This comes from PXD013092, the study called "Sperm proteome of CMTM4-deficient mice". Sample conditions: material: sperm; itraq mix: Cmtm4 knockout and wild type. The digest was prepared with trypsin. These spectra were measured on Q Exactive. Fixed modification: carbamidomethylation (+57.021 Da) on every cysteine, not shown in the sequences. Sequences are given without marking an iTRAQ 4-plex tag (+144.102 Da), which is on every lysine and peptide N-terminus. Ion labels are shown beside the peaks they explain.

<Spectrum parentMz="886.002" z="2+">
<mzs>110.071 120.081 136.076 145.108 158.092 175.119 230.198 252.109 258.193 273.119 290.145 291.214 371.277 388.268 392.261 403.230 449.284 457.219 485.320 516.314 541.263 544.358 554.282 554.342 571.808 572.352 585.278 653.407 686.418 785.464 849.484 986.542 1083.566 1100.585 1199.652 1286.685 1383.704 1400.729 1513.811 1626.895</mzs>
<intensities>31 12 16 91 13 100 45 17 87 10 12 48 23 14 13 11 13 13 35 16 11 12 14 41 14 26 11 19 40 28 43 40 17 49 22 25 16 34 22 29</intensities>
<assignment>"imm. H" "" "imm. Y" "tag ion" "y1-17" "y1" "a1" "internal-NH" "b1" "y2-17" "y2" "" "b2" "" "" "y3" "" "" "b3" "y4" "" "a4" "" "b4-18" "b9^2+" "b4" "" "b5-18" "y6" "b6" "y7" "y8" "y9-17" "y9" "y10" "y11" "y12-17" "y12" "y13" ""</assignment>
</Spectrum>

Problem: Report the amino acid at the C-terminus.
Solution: Arginine, R.

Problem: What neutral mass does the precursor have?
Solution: The neutral mass is 1769.989 Da, from (m/z − 1.00728) × 2.

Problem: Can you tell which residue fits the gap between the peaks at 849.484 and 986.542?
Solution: The peaks are 137.058 apart, matching histidine (H) with residue mass 137.059.

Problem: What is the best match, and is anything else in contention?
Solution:
  LINSVNHYGLLIDR	very high, 99%

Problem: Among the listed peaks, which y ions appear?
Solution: y1, y2, y3, y4, y6, y7, y8, y9, y10, y11, y12 and y13.